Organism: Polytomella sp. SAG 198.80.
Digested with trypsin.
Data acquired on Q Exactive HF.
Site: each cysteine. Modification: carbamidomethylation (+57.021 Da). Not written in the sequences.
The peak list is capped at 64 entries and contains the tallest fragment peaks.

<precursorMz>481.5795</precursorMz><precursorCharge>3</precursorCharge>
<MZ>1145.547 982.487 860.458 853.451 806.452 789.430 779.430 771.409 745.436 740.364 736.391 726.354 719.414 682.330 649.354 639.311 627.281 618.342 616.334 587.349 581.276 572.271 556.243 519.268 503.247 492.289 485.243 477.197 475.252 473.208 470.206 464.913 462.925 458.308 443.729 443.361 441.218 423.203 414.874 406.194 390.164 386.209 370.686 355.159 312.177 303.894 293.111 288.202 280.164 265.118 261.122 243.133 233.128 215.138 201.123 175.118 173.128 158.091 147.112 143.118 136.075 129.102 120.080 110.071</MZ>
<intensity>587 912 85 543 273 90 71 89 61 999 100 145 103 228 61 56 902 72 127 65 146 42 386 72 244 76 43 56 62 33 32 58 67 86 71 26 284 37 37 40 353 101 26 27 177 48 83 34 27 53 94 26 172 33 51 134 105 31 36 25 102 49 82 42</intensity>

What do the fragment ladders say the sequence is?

The precursor sits at m/z 481.5795 with charge 3+, so the neutral mass is 1441.717 Da.

Take water plus a proton (19.018) as the start and read the y series from the C-terminus:
y1 175.118: +156.100 = R
y2 312.177: +137.059 = H
y3 441.218: +129.041 = E
y4 556.243: +115.025 = D
y5 627.281: +71.038 = A
y6 740.364: +113.083 = L/I
y7 853.451: +113.087 = L/I
y8 982.487: +129.036 = E
y9 1145.547: +163.060 = Y
Step from the final y ion to the whole peptide (MH+): 297.18 = a gap, left open

What the steps support is <gap 297.18>YELLADEHR; they leave the rest open. L stands for leucine or isoleucine, which have the same mass.

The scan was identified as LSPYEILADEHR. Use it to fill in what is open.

Gap 297.18 -> LSP (297.169)
Total: 1441.720 Da calculated, 1441.717 Da from the precursor.

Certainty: 99%
Marked peaks: 740.364 = y6+, 982.487 = y8+, 627.281 = y5+, 1145.547 = y9+, 853.451 = y7+, 556.243 = y4+, 390.164 = int PYE, 441.218 = y3+, 503.247 = int PYEI, 312.177 = y2+, 233.128 = int PY-CO, 175.118 = y1+, 616.334 = int PYEIL, 173.128 = a2+, 136.075 = imm(Y), 261.122 = int PY, 293.111 = int YE, 477.197 = int SPYE, 265.118 = int YE-CO, 201.123 = b2+, 572.271 = b5-H2O+, 110.071 = imm(H), 406.194 = int YEI, 423.203 = y3-H2O+, 414.874 = y10+++, 215.138 = int EI-CO, 158.091 = y1-NH3+, 280.164 = b3-H2O+, 243.133 = int EI, 370.686 = y6++